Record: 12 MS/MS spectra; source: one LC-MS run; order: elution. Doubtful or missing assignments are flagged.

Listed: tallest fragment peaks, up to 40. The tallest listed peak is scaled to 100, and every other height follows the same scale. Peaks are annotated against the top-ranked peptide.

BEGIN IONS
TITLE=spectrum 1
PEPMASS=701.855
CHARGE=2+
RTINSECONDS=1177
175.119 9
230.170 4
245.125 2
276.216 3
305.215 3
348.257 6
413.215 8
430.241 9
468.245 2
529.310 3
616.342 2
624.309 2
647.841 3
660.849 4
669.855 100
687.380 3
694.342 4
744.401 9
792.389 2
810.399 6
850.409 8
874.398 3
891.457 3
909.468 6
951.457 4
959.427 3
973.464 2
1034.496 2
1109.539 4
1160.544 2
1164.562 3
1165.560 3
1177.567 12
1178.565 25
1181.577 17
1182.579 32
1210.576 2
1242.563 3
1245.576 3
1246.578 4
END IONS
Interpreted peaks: 175.119 is y1; 430.241 is y4; 529.310 is y5; 616.342 is y6; 687.380 is y7; 850.409 is y8; 951.457 is y9; 874.398 is b5; 973.464 is b6; 245.125 is y2-17; 413.215 is y4-17; 810.399 is b5-64; 909.468 is b6-64; 1210.576 is b9-18; 669.855 is precursor-64(2+); 305.215 is tag ion
First choice: [+304.2071]-M[+15.9949]TM[+31.9898]ASVPASR
ID confidence: 90%
Calculated monoisotopic mass: 1401.6917 Da

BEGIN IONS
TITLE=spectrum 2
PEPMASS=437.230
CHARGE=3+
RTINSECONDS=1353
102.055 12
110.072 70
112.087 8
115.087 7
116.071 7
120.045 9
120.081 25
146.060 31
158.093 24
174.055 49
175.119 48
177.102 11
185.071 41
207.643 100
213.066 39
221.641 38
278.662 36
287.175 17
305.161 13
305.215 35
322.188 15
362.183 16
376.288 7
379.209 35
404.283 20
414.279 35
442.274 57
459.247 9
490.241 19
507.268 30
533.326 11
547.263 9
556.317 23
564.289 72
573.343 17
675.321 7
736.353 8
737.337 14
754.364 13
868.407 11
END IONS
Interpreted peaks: 175.119 is y1; 322.188 is y2; 379.209 is y3; 507.268 is y4; 564.289 is y5; 754.364 is y6; 868.407 is y7; 442.274 is b1; 221.641 is b1(2+); 556.317 is b2; 278.662 is b2(2+); 158.093 is y1-17; 305.161 is y2-17; 362.183 is y3-17; 490.241 is y4-17; 547.263 is y5-17; 737.337 is y6-17; 414.279 is a1; 110.072 is imm. H; 112.087 is imm. R-17; 120.081 is imm. F; 305.215 is tag ion
First choice: [+304.2071]-HNW[+3.9949]GQGFR
ID confidence: 90%
Calculated monoisotopic mass: 1308.6648 Da

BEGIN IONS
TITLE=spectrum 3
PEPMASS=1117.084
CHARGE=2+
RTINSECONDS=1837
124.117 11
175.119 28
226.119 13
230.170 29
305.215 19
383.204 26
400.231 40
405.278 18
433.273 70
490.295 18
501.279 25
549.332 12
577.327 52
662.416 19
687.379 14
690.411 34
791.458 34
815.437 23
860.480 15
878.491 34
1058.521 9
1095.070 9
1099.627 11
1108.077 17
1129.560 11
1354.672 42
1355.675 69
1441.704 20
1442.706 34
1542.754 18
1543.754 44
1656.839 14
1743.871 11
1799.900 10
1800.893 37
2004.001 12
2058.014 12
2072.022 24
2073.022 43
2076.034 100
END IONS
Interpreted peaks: 175.119 is y1; 400.231 is y3; 501.279 is y4; 687.379 is y6; 815.437 is y7; 1058.521 is y9; 1129.560 is y10; 1354.672 is y12; 1441.704 is y13; 1542.754 is y14; 1799.900 is y17; 433.273 is b1; 490.295 is b2; 577.327 is b3; 690.411 is b4; 791.458 is b5; 878.491 is b6; 383.204 is y3-17; 860.480 is b6-18; 405.278 is a1; 549.332 is a3; 662.416 is a4; 1108.077 is precursor-17(2+); 226.119 is int(PQ); 305.215 is tag ion; 1355.675 is y12 M+1; 1442.706 is y13 M+1; 1543.754 is y14 M+1; 1800.893 is y17 M+1
First choice: [+304.2071]-QGSITSPQANEQSVTPQR isolated at M+1
ID confidence: 99%
Calculated monoisotopic mass: 2231.1467 Da

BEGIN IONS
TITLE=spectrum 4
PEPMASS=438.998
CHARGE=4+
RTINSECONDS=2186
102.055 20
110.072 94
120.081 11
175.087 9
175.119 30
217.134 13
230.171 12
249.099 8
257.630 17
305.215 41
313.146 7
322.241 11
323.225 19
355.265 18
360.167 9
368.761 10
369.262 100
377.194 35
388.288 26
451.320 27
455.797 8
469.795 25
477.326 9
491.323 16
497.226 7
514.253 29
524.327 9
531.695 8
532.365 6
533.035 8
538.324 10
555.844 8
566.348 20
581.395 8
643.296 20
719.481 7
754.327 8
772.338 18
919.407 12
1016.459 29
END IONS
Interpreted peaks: 175.119 is y1; 377.194 is y2; 514.253 is y3; 257.630 is y3(2+); 643.296 is y4; 772.338 is y5; 919.407 is y6; 1016.459 is y7; 369.262 is b1(2+); 491.323 is b3(2+); 555.844 is b4(2+); 360.167 is y2-17; 497.226 is y3-17; 313.146 is y4-18(2+); 754.327 is y5-18; 102.055 is imm. E; 110.072 is imm. H; 120.081 is imm. F; 305.215 is tag ion
First choice: [+304.2071]-K[+304.2071]PFEEHW[+15.9949]R
ID confidence: 75%
Competing matches: anything else 25%

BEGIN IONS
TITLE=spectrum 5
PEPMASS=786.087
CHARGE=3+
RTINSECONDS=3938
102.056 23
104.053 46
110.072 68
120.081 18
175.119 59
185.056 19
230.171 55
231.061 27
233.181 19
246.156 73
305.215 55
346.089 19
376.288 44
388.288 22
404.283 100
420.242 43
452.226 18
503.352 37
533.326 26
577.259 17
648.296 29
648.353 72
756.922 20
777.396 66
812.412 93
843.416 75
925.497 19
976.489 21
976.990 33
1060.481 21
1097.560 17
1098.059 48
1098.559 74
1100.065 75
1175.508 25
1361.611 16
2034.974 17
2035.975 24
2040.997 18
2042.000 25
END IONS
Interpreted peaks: 175.119 is y1; 452.226 is y3; 843.416 is y6; 976.489 is y14(2+); 404.283 is b1; 503.352 is b2; 756.922 is b9(2+); 376.288 is a1; 102.056 is imm. E; 120.081 is imm. F; 305.215 is tag ion; 976.990 is y14(2+) M+1
First choice: [+304.2071]-VVGC[+57.0215]EGSSK[+304.2071]PFFYNR isolated at M+1
ID confidence: 80%
Competing matches: anything else 20%

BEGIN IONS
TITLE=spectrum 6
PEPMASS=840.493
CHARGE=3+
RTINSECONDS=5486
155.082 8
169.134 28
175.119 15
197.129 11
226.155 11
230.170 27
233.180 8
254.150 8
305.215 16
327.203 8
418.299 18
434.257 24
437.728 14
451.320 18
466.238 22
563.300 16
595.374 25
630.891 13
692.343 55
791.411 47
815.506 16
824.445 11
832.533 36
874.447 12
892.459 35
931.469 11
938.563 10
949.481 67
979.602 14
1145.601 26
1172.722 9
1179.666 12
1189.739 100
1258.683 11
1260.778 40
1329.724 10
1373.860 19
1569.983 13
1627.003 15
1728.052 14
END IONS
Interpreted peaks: 175.119 is y1; 832.533 is y4; 979.602 is y5; 1189.739 is y7; 595.374 is y7(2+); 1260.778 is y8; 630.891 is y8(2+); 1373.860 is y9; 1569.983 is y11; 1627.003 is y12; 1728.052 is y13; 434.257 is b1; 563.300 is b2; 692.343 is b3; 791.411 is b4; 892.459 is b5; 949.481 is b6; 1145.601 is b8; 1258.683 is b9; 1329.724 is b10; 815.506 is y4-17; 1172.722 is y7-17; 874.447 is b5-18; 931.469 is b6-18; 155.082 is int(GP); 169.134 is int(PV-28); 197.129 is int(PV); 254.150 is int(GPV); 305.215 is tag ion
First choice: [+304.2071]-EEEVTGPVIAPLFPQK[+304.2071]R isolated at M+1
ID confidence: 99%
Calculated monoisotopic mass: 2517.4452 Da

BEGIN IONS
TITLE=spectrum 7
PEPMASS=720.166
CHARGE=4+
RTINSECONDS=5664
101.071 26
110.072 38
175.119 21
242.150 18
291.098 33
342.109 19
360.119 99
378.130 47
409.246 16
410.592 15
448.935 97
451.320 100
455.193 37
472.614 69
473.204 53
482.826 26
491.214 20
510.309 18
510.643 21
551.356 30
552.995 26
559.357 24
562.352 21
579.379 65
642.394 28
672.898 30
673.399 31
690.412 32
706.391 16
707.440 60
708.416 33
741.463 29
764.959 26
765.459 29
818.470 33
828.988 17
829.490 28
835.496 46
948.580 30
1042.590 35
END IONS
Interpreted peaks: 175.119 is y1; 559.357 is y5; 706.391 is y6; 482.826 is b3(2+); 551.356 is b4(2+); 410.592 is b5(3+); 672.898 is b6(2+); 448.935 is b6(3+); 708.416 is b7(2+); 472.614 is b7(3+); 764.959 is b8(2+); 510.309 is b8(3+); 828.988 is b9(2+); 552.995 is b9(3+); 642.394 is y6-64; 741.463 is y7-64; 1042.590 is y10-64; 101.071 is imm. Q; 110.072 is imm. H; 510.643 is b8(3+) M+1; 673.399 is b6(2+) M+1; 765.459 is b8(2+) M+1; 829.490 is b9(2+) M+1
First choice: [+304.2071]-K[+304.2071]VQHQDALQISDVVM[+15.9949]ASLLR isolated at M+2
ID confidence: 99%
Calculated monoisotopic mass: 2874.6246 Da

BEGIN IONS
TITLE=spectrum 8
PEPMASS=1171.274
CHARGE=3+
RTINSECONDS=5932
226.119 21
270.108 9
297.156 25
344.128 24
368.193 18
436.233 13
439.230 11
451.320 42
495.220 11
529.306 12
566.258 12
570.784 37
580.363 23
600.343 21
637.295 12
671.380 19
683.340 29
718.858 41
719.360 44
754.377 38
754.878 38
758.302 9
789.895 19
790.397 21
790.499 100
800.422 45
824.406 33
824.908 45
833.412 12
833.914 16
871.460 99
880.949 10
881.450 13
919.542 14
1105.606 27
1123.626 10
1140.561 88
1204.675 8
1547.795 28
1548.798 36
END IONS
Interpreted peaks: 451.320 is y1; 580.363 is y2; 790.499 is y4; 919.542 is y5; 1105.606 is y7; 1204.675 is y8; 1547.795 is y11; 529.306 is b2; 600.343 is b3; 671.380 is b4; 800.422 is b5; 871.460 is b6; 436.233 is b6(2+); 1140.561 is b9; 570.784 is b9(2+); 683.340 is b11(2+); 718.858 is b12(2+); 754.377 is b13(2+); 789.895 is b14(2+); 833.412 is b15(2+); 824.406 is b15-18(2+); 880.949 is b16-18(2+); 226.119 is int(PQ); 270.108 is int(PGD); 297.156 is int(PQA); 344.128 is int(PMD); 368.193 is int(PQAA); 439.230 is int(PQAAA); 495.220 is int(PGDPQ); 566.258 is int(PGDPQA); 719.360 is b12(2+) M+1; 754.878 is b13(2+) M+1; 790.397 is b14(2+) M+1; 824.908 is b15-18(2+) M+1; 833.914 is b15(2+) M+1; 881.450 is b16-18(2+) M+1; 1548.798 is y11 M+1
First choice: [+304.2071]-SHAAEAPGDPQAAASLLAPMDVGEEPLEK[+304.2071] isolated at M+2
ID confidence: 99%
Calculated monoisotopic mass: 3508.8005 Da

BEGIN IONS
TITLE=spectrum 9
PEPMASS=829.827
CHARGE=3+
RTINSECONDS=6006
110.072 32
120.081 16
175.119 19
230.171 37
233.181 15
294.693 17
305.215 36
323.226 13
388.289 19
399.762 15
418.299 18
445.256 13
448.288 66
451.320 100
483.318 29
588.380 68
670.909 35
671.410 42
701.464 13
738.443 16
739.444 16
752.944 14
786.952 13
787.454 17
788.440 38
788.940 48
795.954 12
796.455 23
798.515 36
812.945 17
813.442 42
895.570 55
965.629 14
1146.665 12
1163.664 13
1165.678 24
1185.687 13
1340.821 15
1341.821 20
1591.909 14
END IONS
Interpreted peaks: 451.320 is y1; 588.380 is y2; 294.693 is y2(2+); 701.464 is y3; 798.515 is y4; 399.762 is y4(2+); 895.570 is y5; 448.288 is y5(2+); 418.299 is b1; 965.629 is b3; 483.318 is b3(2+); 670.909 is b6(2+); 795.954 is b8(2+); 786.952 is b8-18(2+); 445.256 is int(PPLH); 110.072 is imm. H; 120.081 is imm. F; 305.215 is tag ion; 671.410 is b6(2+) M+1; 787.454 is b8-18(2+) M+1; 796.455 is b8(2+) M+1
First choice: [+304.2071]-LK[+304.2071]DLFDYSPPLHK[+304.2071] isolated at M+2
ID confidence: 99%
Calculated monoisotopic mass: 2484.4562 Da

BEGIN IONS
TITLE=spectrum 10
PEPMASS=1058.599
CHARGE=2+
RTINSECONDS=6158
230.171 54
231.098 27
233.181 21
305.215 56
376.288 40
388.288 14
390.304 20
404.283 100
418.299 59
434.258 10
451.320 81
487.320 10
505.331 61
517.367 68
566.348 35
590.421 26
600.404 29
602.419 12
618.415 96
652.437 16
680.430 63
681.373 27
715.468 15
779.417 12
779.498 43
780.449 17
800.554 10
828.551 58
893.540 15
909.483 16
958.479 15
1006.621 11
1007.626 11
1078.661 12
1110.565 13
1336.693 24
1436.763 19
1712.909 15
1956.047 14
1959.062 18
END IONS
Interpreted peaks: 451.320 is y1; 566.348 is y2; 681.373 is y3; 780.449 is y4; 909.483 is y5; 1336.693 is y10; 404.283 is b1; 517.367 is b2; 680.430 is b3; 779.498 is b4; 893.540 is b6; 1006.621 is b7; 376.288 is a1; 652.437 is a3; 305.215 is tag ion; 1007.626 is b7 M+1
First choice: [+304.2071]-VLYVGGLAEEVDDK[+304.2071] isolated at M+1
ID confidence: 99%
Calculated monoisotopic mass: 2114.1756 Da

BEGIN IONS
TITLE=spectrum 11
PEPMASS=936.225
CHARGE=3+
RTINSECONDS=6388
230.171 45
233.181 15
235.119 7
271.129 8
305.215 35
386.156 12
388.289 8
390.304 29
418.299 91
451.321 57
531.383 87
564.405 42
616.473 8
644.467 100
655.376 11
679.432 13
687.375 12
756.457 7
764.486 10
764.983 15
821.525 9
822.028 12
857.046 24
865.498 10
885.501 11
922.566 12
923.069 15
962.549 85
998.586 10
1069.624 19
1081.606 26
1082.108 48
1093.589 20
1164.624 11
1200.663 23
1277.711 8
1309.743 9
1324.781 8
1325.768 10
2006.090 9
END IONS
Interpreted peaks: 451.321 is y1; 564.405 is y2; 679.432 is y3; 865.498 is y5; 962.549 is y6; 1093.589 is y7; 1164.624 is y8; 1277.711 is y9; 1081.606 is y14(2+); 418.299 is b1; 531.383 is b2; 644.467 is b3; 764.983 is b8(2+); 821.525 is b9(2+); 857.046 is b10(2+); 922.566 is b11(2+); 390.304 is a1; 616.473 is a3; 756.457 is int(PPEK[+304.2071]); 885.501 is int(PPEK[+304.2071]E); 998.586 is int(PPEK[+304.2071]EL); 305.215 is tag ion; 822.028 is b9(2+) M+1; 923.069 is b11(2+) M+1; 1082.108 is y14(2+) M+1
First choice: [+304.2071]-IILPPEK[+304.2071]ELAMPGEDLK[+304.2071] isolated at M+1
ID confidence: 99%
Calculated monoisotopic mass: 2804.6543 Da

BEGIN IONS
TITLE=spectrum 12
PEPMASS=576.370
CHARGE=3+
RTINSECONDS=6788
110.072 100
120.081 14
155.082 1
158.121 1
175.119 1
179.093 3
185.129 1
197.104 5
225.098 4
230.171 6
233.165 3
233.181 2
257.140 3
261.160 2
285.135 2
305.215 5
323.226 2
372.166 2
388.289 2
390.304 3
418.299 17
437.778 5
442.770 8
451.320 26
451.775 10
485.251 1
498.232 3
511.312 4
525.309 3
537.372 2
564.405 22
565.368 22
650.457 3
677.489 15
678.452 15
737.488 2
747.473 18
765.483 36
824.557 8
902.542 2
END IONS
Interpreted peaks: 451.320 is y1; 564.405 is y2; 677.489 is y3; 824.557 is y4; 418.299 is b1; 565.368 is b2; 678.452 is b3; 765.483 is b4; 902.542 is b5; 451.775 is b5(2+); 525.309 is b6(2+); 747.473 is b4-18; 442.770 is b5-18(2+); 390.304 is a1; 537.372 is a2; 650.457 is a3; 737.488 is a4; 197.104 is int(SH-28); 225.098 is int(SH); 233.165 is int(FI-28); 257.140 is int(HF-28); 261.160 is int(FI); 285.135 is int(HF); 372.166 is int(SHF); 485.251 is int(FISH); 110.072 is imm. H; 120.081 is imm. F; 305.215 is tag ion
First choice: [+304.2071]-LFISHFLLK[+304.2071] isolated at M+1
ID confidence: 99%
Calculated monoisotopic mass: 1725.0838 Da

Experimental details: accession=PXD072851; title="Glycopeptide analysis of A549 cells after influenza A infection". Host proteins cross-linked to influenza A haemagglutinin were knocked down by siRNA in A549 cells, and the effect on the host proteome and on haemagglutinin glycosylation after infection was measured. Full proteome and glycopeptide-enriched samples were TMT-labelled, pooled and pre-fractionated before LC-MS/MS; these runs are full-proteome fractions of one TMT set. Recorded for this sample: organism: Homo sapiens; influenza A virus; strain: A549; material: cells; fraction: F13. Digest: trypsin. Dissociation method: HCD.